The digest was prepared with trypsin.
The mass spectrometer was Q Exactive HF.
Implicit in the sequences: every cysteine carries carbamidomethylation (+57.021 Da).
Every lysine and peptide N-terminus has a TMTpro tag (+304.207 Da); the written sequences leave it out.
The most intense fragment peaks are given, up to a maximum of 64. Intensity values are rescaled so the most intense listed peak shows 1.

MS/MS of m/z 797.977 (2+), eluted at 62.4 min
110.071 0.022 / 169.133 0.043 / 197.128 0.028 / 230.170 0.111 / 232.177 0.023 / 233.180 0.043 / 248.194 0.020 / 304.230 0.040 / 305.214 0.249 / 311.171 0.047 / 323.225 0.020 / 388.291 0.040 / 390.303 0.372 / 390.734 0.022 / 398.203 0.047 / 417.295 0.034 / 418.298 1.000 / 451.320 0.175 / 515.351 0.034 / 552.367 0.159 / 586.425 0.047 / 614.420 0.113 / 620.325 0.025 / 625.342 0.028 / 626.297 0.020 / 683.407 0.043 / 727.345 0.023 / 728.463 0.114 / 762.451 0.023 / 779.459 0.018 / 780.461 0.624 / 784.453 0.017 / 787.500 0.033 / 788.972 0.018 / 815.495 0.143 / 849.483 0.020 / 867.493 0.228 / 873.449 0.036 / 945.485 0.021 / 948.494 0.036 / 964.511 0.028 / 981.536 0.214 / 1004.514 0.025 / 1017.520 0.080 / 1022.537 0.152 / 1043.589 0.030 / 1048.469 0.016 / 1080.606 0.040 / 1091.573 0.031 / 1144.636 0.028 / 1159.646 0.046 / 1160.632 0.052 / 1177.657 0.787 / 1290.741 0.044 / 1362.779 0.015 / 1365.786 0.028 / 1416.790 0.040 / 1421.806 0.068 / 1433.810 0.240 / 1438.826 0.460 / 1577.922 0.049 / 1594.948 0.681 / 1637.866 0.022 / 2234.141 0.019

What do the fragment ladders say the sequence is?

A precursor at m/z 797.977 with charge 2+ means a neutral mass of 1593.939 Da.

The y series goes from the C-terminus, and its starting value is water plus a proton (19.018):
y1 451.320: +432.302 = K(+304.21)
y2 552.367: +101.047 = T
y3 683.407: +131.040 = M
y4 780.461: +97.054 = P
y5 867.493: +87.032 = S
y6 981.536: +114.043 = N
y7 1080.606: +99.070 = V
y8 1177.657: +97.051 = P
What remains between the final y ion and the whole peptide (MH+)? 417.29 = L/I with the terminal +304.21

b ladder, read from the N-terminal end, beginning with a proton (1.007):
b1 418.298: +417.291 = L/I with the terminal +304.21
b2 515.351: +97.053 = P
b3 614.420: +99.069 = V
b4 728.463: +114.043 = N
b5 815.495: +87.032 = S
b7 1043.589: +228.094 = tentatively D + L/I, or E + V, or M + P, or N + N, order unknown
b8 1144.636: +101.047 = T
Remaining mass between the last b ion and MH+ - H2O: 432.30 = K(+304.21)

Match: LPVNSPMTK, calculated mass 1593.941 Da. Note that the steps do not separate L from I.

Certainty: very strong
Peak assignments: [(169.133, "int PV-CO"), (197.128, "int PV"), (305.214, "cleaved tag"), (311.171, "int PVN"), (390.303, "a1+"), (390.734, "y4++"), (398.203, "int PVNS"), (418.298, "b1+"), (451.320, "y1+"), (515.351, "b2+"), (552.367, "y2+"), (586.425, "a3+"), (614.420, "b3+"), (626.297, "int PVNSPM"), (683.407, "y3+"), (728.463, "b4+"), (762.451, "y4-H2O+"), (780.461, "y4+"), (787.500, "a5+"), (788.972, "prec-H2O++"), (815.495, "b5+"), (849.483, "y5-H2O+"), (867.493, "y5+"), (964.511, "y6-NH3+"), (981.536, "y6+"), (1043.589, "b7+"), (1080.606, "y7+"), (1144.636, "b8+"), (1159.646, "y8-H2O+"), (1160.632, "y8-NH3+"), (1177.657, "y8+"), (1594.948, "prec+")]